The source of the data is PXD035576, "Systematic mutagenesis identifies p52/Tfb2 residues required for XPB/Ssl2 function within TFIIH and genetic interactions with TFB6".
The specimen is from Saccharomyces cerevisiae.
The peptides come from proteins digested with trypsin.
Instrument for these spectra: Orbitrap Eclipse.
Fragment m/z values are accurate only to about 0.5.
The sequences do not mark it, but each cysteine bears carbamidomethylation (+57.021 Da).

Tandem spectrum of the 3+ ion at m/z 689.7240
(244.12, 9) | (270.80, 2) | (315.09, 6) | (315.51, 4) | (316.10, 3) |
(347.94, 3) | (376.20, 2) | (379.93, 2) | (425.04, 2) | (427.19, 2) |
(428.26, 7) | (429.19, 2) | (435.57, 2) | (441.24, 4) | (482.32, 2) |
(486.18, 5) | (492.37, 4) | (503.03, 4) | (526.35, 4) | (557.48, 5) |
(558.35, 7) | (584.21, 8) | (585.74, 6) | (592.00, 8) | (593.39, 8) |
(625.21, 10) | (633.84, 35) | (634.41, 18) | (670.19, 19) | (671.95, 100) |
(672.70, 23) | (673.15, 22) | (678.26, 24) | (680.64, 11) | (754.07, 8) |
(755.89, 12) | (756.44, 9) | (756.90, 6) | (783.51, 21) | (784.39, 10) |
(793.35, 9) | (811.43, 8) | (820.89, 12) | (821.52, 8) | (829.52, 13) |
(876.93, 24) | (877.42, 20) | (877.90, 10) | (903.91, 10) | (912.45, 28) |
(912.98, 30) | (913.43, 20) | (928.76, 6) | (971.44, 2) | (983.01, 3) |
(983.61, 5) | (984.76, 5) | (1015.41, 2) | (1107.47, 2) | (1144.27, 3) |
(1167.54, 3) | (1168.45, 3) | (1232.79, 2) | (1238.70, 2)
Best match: QVTEESPSLLTVIIEIAPK
Match probability: 90%
Elemental formula: C93H159N21O31 | Precursor error: -0.4 ppm | Explained intensity: 34% | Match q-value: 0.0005
Ions assigned: y2 at 244.12 | y3 at 315.09 | y4 at 428.26 | y5 at 557.48 | y6 at 670.19 | y7 at 783.51 | y9 at 983.61 | y9++ at 492.37 | b9 at 971.44 | b9++ at 486.18 | b11++ at 593.39 | b14++ at 755.89 | b15++ at 820.89 | b16++ at 876.93 | b17++ at 912.98 | b4-NH3 at 441.24 | b11-H2O at 1167.54 | b12-H2O++ at 633.84 | b15-H2O++ at 811.43 | y4 13C at 429.19 | y7 13C at 784.39